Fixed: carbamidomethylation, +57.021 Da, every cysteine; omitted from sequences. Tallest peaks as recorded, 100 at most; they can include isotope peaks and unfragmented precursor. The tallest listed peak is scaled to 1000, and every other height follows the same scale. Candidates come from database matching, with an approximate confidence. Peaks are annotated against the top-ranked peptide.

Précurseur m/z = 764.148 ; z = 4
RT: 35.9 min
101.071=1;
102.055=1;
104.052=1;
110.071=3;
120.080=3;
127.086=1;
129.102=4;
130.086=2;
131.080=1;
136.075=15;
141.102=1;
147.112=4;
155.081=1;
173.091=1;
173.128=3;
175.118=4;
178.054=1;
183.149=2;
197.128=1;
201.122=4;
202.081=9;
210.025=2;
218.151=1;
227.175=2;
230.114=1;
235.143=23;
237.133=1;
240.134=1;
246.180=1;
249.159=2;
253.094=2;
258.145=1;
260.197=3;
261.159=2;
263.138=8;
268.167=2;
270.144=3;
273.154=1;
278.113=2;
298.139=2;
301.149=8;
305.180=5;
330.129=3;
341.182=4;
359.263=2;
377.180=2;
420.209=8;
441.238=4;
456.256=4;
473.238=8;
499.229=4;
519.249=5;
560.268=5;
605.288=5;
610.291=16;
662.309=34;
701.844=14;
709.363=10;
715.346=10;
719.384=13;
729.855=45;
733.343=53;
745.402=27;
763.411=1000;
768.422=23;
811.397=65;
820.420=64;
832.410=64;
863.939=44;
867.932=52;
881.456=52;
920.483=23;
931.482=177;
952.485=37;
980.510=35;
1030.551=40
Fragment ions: y1 +K = 147.11, y3 +AS = 305.18, y4 +D = 420.21, y6 +GQ = 605.29, y7 +G = 662.31, y8 +A = 733.34, y9 +V = 832.41, y10 +V = 931.48, y11 +V = 1030.55, y14 2+ +FDH = 715.35, y16 2+ +PI = 820.42, y17 2+ +S = 863.94, y18 2+ +L = 920.48, b2 +VY = 263.14, b3 +N = 377.18, y1-H2O = 129.10, y1-NH3 = 130.09, a2 = 235.14, internal-LS-CO = 173.13, internal-PV = 197.13, internal-LS = 201.12, internal-SAA = 230.11, internal-HV = 237.13, internal-DH = 253.09, internal-IF = 261.16, internal-YN = 278.11, internal-PIFD = 473.24, internal-FDHV = 499.23, internal-PIFDHV = 709.36, immonium Q = 101.07, immonium H = 110.07, immonium F = 120.08, immonium Y = 136.08
Candidate sequences:
- VYNAGRPVQSAALSPIFDHVVVAGGQDASK, probability 0.99
PTMs: none; Calculated mass: 3052.5730 Da; Explained intensity: 30%; Bonds covered: 15 of 29; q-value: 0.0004; Source protein: Eukaryotic translation initiation factor 3 subunit I (PPAR00522_LOCUS12993, A0A7S0V0Y0); Protein positions: 233-262; Measured neutral mass: 3052.563 Da; Residues whose order the peaks leave open: V1-Y2, A4-A12, P15-I16, F17-H19, G25-Q26, A28-S29

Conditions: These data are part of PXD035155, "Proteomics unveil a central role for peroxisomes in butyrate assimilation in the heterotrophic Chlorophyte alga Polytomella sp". Sampled organism(s): Polytomella sp. SAG 198.80. Protease used: trypsin. What were the spectra measured on? Q Exactive HF.